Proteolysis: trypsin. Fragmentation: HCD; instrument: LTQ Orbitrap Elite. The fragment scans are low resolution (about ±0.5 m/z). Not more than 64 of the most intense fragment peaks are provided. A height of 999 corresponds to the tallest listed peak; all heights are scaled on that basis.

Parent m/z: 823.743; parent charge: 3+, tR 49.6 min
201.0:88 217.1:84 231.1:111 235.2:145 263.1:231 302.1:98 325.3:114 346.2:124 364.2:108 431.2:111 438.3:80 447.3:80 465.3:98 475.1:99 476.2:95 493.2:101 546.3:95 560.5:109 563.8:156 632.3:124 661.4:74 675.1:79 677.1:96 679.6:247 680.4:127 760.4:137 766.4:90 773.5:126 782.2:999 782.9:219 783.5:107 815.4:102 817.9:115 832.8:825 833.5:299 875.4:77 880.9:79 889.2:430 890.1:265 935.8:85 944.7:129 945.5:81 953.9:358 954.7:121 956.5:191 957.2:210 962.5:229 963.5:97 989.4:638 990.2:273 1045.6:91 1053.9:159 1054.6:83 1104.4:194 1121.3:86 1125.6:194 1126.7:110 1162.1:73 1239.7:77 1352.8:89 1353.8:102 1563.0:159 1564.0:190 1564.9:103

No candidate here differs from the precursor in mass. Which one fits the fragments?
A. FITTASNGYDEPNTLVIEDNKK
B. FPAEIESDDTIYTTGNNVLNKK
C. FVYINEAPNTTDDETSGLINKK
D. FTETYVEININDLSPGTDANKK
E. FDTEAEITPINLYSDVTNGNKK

Answer: E, FDTEAEITPINLYSDVTNGNKK. For the b and y ions, the match counts are 2 for A, 3 for B, 5 for C, 2 for D and 22 for E.

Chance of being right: 99%
Peak annotations: a2 235.2, b2 263.1, b3-18 346.2, b3 364.2, y8(2+) 438.3, b4-18 475.1, b4 493.2, b5-18 546.3, y5 560.5, y6 661.4, y12(2+) 677.1, y7 760.4, y14(2+) 782.2, precursor-18(3+) 817.9, y15(2+) 832.8, y8 875.4, y16(2+) 889.2, y9-17 945.5, y17(2+) 953.9, y9 962.5, y9 M+1 963.5, y18(2+) 989.4, y19(2+) 1053.9, y20(2+) 1104.4, y10 1125.6, y10 M+1 1126.7, y12 1352.8, y14 1563.0, y14 M+1 1564.0